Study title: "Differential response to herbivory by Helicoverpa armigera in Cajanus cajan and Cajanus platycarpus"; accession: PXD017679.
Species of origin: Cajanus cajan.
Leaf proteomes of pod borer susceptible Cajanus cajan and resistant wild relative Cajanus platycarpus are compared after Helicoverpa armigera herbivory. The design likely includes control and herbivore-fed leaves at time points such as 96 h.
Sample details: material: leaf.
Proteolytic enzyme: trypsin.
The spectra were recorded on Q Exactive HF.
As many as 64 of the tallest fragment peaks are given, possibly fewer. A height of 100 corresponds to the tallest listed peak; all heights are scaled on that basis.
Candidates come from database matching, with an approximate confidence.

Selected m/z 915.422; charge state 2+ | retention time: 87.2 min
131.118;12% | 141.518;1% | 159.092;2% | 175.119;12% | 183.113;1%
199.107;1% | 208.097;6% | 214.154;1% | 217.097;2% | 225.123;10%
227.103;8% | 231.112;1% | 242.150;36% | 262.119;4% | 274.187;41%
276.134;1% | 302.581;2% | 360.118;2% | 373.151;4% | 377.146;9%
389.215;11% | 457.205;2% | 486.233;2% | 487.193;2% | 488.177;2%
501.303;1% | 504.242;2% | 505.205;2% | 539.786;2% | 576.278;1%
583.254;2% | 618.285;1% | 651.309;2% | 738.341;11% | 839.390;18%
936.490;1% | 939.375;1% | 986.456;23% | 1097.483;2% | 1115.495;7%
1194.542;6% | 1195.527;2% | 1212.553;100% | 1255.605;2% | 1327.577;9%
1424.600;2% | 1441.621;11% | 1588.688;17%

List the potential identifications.
LQFNDPEFTSFDDVR
Match confidence: very high, 99%

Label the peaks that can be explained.
y1 at 175.119, int. PE-28 at 199.107, a2 at 214.154, b2-17 at 225.123, int. PE at 227.103, b2 at 242.150, int. FN at 262.119, y2 at 274.187, int. QF at 276.134, int. FND at 377.146, b3 at 389.215, b4-17 at 486.233, y4 at 504.242, int. QFND at 505.205, b5 at 618.285, y5 at 651.309, y6 at 738.341, y7 at 839.390, y8 at 986.456, y9-18 at 1097.483, y9 at 1115.495, y10-18 at 1194.542, y10-17 at 1195.527, y10 at 1212.553, y11 at 1327.577, b12-17 at 1424.600, b12 at 1441.621, y13 at 1588.688

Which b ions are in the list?
b2, b3, b5 and b12.

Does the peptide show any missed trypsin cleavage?
No missed cleavages.